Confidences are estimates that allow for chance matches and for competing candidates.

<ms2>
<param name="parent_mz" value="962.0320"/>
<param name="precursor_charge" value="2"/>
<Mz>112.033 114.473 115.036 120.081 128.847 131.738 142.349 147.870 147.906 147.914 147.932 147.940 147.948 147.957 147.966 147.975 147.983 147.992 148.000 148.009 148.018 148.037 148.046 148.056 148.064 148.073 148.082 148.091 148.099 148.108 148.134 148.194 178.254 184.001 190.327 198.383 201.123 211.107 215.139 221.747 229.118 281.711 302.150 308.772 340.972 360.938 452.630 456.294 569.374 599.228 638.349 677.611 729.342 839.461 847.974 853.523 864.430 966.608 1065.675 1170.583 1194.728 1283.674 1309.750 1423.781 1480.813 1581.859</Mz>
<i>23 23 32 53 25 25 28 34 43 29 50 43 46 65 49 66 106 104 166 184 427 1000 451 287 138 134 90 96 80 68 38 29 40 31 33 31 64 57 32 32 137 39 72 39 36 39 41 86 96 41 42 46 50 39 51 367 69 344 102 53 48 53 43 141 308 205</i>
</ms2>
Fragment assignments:
456.294 → y4
569.374 → y5 +L
853.523 → y8 +GQV
966.608 → y9 +I
1065.675 → y10 +V
1194.728 → y11 +E
1309.750 → y12 +D
1423.781 → y13 +N
1480.813 → y14 +G
1581.859 → y15 +T
847.974 → y16++ +L
229.118 → b2 +EV
729.342 → b7
839.461 → y16-NH3++
211.107 → b2-H2O
201.123 → a2
Proposed sequence: EVLTGNDEVIGQVLSTLK(+8.01) [99%]
PTMs: a heavy SILAC label on K18; Molecular formula: C77[13C]6H143N19[15N]2O30; Theoretical neutral mass: 1922.0452 Da; Error: +2.2 ppm; Explained intensity: 31%; Backbone bonds with an ion: 11 of 17; Observed mass: 1922.049 Da; Residues whose order the peaks leave open: E1-V2, G11-V13, S15-K18

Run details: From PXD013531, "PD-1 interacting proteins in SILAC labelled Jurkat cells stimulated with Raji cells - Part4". The sample is from Homo sapiens. Recorded for this sample: strain: Jurkat T cells with heavy-labelled Raji B cells; material: PD-1-OST affinity-purified complexes from cell lysate; extract: Strep-Tactin affinity purification. Protein cleavage by trypsin. The data come from Orbitrap Fusion Lumos. The software merged each recognised isotope cluster into one peak at charge 1.